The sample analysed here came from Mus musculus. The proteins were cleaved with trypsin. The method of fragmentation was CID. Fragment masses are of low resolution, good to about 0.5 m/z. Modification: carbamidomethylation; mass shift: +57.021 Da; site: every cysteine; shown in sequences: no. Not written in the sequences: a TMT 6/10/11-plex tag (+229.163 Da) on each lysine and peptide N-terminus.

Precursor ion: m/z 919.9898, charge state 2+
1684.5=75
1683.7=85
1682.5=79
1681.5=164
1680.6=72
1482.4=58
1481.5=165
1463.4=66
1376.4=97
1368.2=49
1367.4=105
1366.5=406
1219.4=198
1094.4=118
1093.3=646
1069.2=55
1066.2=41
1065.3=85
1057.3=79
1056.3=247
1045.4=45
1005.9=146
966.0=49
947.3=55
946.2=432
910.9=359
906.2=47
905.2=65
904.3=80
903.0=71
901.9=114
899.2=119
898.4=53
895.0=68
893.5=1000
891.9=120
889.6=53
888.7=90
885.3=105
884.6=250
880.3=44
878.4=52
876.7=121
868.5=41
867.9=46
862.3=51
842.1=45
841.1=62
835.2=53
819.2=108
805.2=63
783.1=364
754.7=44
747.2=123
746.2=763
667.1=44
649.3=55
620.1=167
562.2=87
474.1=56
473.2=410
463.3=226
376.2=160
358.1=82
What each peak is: y1 376.2; y2 463.3; y3 562.2; y4 649.3; y5 746.2; y6 893.5; y7 1056.3; y8 1219.4; y9 1366.5; y10 1481.5; b2 473.2; b3 620.1; b4 783.1; b5 946.2; b6 1093.3; b9 1376.4; a6 1065.3; b1 or y1-H2O 358.1; p-H2O 2+ 910.9; b2 M+1 474.1; y5 M+1 747.2; b5 M+1 947.3; y7 M+1 1057.3; b6 M+1 1094.4; y9 M+1 1367.4; y10 M+1 1482.4
First choice: QDFYYFPSVSK (prob. 99%)
Elemental formula: C83[13C]8H129N15[15N]2O23
Theoretical neutral mass: 1837.9656 Da
Precursor error: -0.3 ppm
Matched intensity: 69%
Bond coverage: 10 of 10
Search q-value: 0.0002
Protein match: Metallophosphoesterase domain-containing protein 1 (Mpped1, Q91ZG2)
Taxon: Mus musculus
Neutral mass: 1837.965 Da
Stretches of unproven order: none